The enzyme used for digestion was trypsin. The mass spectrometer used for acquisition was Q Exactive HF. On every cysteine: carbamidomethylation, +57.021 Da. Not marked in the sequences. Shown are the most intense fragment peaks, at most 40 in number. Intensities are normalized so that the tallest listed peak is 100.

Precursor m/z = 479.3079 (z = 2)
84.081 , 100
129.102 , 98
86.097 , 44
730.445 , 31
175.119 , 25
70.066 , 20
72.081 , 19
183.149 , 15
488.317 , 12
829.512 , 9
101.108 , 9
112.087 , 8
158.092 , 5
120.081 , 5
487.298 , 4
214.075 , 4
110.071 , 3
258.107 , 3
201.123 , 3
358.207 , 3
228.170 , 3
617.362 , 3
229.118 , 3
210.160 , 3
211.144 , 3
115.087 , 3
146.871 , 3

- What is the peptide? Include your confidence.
  KVLELSLR
Conf.: 99%

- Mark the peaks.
  72.081: V immonium; 84.081: K-17 immonium; 86.097: L/I immonium; 101.108: a1; 112.087: R-17 immonium; 158.092: y1-17; 175.119: y1; 210.160: b2-18; 211.144: b2-17; 228.170: b2; 358.207: y3-17; 488.317: y4; 617.362: y5; 730.445: y6; 829.512: y7